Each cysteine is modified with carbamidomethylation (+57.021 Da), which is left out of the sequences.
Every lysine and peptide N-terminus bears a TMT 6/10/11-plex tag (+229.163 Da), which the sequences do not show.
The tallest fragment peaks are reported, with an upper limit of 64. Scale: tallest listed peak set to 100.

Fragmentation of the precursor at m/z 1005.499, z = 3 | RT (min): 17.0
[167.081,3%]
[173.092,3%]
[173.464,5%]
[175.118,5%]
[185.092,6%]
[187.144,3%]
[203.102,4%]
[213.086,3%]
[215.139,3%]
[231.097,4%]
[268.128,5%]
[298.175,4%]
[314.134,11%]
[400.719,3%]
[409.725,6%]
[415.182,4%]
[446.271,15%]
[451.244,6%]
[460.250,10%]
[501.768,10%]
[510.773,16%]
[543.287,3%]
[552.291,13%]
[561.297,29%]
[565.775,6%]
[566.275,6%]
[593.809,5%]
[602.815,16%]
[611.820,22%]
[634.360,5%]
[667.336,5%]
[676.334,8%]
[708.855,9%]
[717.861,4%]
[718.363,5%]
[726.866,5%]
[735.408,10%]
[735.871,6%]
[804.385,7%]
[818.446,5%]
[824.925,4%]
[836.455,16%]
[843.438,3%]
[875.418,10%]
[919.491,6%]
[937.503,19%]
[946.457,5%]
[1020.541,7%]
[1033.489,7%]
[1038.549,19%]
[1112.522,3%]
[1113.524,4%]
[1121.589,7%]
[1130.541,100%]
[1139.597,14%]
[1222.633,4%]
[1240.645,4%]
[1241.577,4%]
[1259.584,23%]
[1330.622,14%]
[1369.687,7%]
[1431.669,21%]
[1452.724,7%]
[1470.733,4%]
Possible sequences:
1. TTTTTTTTTTETITAEPSAAQDDSALR, 0.99
Mods: only the fixed ones
Chemical formula: C120[13C]4H209N32[15N]O53
Theoretical neutral mass: 3013.4778 Da
Matched intensity: 71%
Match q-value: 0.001
Protein match: Putative 40S ribosomal protein (CTHT_0018890, G0S2Y0)
Residues: 740-766
Organism: Chaetomium thermophilum
Observed mass: 3013.475 Da
Termini: one end was not made by the enzyme
Interpreted peaks:
[167.081,3%] = internal PS-H2O
[173.092,3%] = internal TA
[173.464,5%] = n/a
[175.118,5%] = y1
[185.092,6%] = internal PS
[187.144,3%] = internal TI-CO
[203.102,4%] = internal TT
[213.086,3%] = internal TE-H2O
[215.139,3%] = internal TI
[231.097,4%] = internal TE
[268.128,5%] = n/a
[298.175,4%] = n/a
[314.134,11%] = internal EPS
[400.719,3%] = n/a
[409.725,6%] = n/a
[415.182,4%] = n/a
[446.271,15%] = y4
[451.244,6%] = n/a
[460.250,10%] = n/a
[501.768,10%] = n/a
[510.773,16%] = n/a
[543.287,3%] = y5-H2O
[552.291,13%] = n/a
[561.297,29%] = y5
[565.775,6%] = y11 2+
[566.275,6%] = y11 2+ isotope
[593.809,5%] = n/a
[602.815,16%] = n/a
[611.820,22%] = n/a
[634.360,5%] = b4
[667.336,5%] = n/a
[676.334,8%] = n/a
[708.855,9%] = n/a
[717.861,4%] = n/a
[718.363,5%] = n/a
[726.866,5%] = n/a
[735.408,10%] = b5
[735.871,6%] = n/a
[804.385,7%] = y7
[818.446,5%] = b6-H2O
[824.925,4%] = n/a
[836.455,16%] = b6
[843.438,3%] = n/a
[875.418,10%] = y8
[919.491,6%] = b7-H2O
[937.503,19%] = b7
[946.457,5%] = y9
[1020.541,7%] = b8-H2O
[1033.489,7%] = y10
[1038.549,19%] = b8
[1112.522,3%] = y11-H2O
[1113.524,4%] = y11-NH3
[1121.589,7%] = b9-H2O
[1130.541,100%] = y11
[1139.597,14%] = b9
[1222.633,4%] = b10-H2O
[1240.645,4%] = b10
[1241.577,4%] = n/a
[1259.584,23%] = y12
[1330.622,14%] = y13
[1369.687,7%] = b11
[1431.669,21%] = y14
[1452.724,7%] = b12-H2O
[1470.733,4%] = b12

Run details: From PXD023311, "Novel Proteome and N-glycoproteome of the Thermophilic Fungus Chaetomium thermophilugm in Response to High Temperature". Organism(s): Thermochaetoides thermophila. Sample conditions: strain: CGMCC 3.17990; material: mycelium; medium: CCM medium; time: 3 days growth; temperature: 30, 50 and 55 °C mixed in one TMT set; fraction: 1. Protease for the digest: trypsin. Fragmentation: HCD; instrument: Q Exactive Plus.